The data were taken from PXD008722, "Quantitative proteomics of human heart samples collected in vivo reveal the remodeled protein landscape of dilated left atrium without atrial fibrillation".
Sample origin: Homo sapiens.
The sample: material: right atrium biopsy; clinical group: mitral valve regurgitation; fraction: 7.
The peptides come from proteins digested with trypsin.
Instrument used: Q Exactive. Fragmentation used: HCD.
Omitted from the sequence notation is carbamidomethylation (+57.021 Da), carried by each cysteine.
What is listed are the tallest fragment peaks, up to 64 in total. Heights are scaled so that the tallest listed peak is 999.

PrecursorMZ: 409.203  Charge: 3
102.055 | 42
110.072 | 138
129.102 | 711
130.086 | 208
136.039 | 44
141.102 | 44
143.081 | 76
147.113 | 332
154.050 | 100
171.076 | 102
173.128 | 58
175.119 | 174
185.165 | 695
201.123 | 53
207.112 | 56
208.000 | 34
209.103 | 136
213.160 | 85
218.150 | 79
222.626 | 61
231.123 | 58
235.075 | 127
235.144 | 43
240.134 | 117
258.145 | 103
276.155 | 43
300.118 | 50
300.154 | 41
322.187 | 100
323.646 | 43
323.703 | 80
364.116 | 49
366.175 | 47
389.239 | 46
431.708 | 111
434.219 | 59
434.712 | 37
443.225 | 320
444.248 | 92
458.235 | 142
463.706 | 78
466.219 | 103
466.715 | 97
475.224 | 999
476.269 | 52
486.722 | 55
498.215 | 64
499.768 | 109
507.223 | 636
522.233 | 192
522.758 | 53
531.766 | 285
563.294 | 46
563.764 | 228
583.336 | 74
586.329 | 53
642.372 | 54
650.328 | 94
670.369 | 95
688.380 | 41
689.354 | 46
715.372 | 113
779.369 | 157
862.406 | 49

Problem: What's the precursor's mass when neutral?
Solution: 1224.587 Da, which is the difference m/z − 1.00728 multiplied by 3.

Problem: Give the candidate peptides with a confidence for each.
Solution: VISM(ox)EKGGNM(ox)K
Certainty: high
Also possible: -

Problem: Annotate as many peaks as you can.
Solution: 475.224 -> y(9)-64(2+), 129.102 -> y(1)-18, 185.165 -> a(2), 507.223 -> y(9)(2+), 147.113 -> y(1), 531.766 -> y(10)-64(2+), 563.764 -> y(10)(2+), 130.086 -> y(1)-17, 522.233 -> y(5), 779.369 -> y(7), 458.235 -> y(5)-64, 715.372 -> y(7)-64, 431.708 -> y(8)-64(2+), 650.328 -> y(6), 213.160 -> b(2), 463.706 -> y(8)(2+), 498.215 -> y(9)-18(2+), 586.329 -> y(6)-64, 364.116 -> internal-SM(ox)E, 862.406 -> y(8)-64, 102.055 -> immonium E